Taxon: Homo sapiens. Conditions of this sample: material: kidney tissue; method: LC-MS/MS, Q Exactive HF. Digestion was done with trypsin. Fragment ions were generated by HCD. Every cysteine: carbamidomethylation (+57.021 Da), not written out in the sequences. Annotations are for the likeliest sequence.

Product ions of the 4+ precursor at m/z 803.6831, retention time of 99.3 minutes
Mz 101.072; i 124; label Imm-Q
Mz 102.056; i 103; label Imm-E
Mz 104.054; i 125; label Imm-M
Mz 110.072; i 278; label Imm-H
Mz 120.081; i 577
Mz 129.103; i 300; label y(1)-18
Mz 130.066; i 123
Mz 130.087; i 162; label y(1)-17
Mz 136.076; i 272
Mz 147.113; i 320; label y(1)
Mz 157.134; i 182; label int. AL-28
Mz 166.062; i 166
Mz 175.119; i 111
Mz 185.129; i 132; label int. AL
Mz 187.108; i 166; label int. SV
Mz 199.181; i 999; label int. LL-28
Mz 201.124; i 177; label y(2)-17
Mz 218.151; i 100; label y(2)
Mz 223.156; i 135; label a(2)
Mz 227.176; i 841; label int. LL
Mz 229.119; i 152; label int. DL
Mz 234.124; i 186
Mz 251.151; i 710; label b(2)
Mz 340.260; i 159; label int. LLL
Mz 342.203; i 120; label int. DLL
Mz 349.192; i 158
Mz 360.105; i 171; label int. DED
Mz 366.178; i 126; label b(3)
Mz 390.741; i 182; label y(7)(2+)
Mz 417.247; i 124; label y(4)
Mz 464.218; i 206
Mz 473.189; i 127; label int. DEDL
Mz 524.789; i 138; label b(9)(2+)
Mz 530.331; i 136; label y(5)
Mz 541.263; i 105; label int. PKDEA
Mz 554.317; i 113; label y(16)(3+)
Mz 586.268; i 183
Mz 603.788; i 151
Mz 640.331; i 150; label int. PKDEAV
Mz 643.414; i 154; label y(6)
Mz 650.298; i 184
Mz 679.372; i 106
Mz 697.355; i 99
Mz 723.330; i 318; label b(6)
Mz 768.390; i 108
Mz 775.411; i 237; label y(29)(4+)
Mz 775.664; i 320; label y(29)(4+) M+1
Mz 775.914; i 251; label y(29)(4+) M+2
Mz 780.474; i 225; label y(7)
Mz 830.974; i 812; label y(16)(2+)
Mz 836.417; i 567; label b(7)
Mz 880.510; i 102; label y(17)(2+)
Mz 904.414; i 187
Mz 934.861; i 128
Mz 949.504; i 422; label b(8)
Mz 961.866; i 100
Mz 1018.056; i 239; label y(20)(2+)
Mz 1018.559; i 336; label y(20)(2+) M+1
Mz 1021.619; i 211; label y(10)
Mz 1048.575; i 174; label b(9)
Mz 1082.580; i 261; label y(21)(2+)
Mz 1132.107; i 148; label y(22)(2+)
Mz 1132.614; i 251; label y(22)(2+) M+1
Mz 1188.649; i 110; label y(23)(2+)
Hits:
1. LHDEDLLLVEGMSVPKDEAVGALHLIQAAK 0.99
Formula: C142H235N37O45S | Monoisotopic mass: 3210.6958 Da | Mass error: +2.3 ppm | Bonds covered: 17 of 29 | Source protein: Bifunctional UDP-N-acetylglucosamine 2-epimerase/N-acetylmannosamine kinase (GNE, Q9Y223) | Order not shown by the fragments: E4-L6, G11-S13, P15-V20, G21-L23, Q27-A28